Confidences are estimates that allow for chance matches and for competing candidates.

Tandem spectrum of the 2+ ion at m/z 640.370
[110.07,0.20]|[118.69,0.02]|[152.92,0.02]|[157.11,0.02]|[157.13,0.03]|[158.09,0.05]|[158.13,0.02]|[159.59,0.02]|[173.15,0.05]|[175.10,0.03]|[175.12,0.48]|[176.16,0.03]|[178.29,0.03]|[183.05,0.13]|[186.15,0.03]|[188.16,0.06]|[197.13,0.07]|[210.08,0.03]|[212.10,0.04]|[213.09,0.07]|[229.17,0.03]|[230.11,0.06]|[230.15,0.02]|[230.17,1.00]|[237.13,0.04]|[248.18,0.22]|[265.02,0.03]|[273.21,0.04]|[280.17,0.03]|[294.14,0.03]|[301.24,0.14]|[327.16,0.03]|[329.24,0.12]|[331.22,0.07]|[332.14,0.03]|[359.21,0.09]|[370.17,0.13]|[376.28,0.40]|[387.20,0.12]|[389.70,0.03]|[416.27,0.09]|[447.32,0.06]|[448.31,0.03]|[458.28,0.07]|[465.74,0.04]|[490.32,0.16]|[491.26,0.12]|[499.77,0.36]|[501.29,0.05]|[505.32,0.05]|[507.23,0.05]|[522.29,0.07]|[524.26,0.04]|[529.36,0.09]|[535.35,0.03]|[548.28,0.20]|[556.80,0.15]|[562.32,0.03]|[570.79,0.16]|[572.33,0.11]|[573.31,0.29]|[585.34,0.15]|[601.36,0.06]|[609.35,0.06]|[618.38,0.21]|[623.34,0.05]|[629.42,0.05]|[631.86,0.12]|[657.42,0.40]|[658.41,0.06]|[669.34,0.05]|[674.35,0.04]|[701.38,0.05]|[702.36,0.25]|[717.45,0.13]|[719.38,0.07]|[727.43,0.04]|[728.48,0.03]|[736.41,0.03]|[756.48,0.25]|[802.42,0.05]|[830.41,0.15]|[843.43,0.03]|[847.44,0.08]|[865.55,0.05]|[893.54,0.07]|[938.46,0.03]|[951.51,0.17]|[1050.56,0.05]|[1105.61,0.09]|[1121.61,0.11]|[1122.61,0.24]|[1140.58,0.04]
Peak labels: 175.12 y1; 387.20 y3; 524.26 y4; 623.34 y5; 951.51 y8; 329.24 b1; 416.27 b2; 529.36 b3; 657.42 b4; 756.48 b5; 893.54 b6; 157.11 y1-H2O; 158.09 y1-NH3; 370.17 y3-NH3; 507.23 y4-NH3; 847.44 y7-NH3; 301.24 a1; 629.42 a4; 865.55 a6; 631.86 precursor-NH3++; 110.07 immonium H; 230.17 whole tag
Rank 1: (tmt)-VSLQVHPDR
Confidence: 99%
Modified residues: a TMT 6/10/11-plex tag on the N-terminus; Share of listed intensity explained: 39%; Observed mass: 1278.725 Da

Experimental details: Species in the dataset: Homo sapiens and Mus musculus. Sample conditions: method: TMT isobaric labelling, high pH reversed-phase fractionation, nanoLC-MS/MS DDA; fraction: fraction 11. The digestion used trypsin. Fragmented by HCD.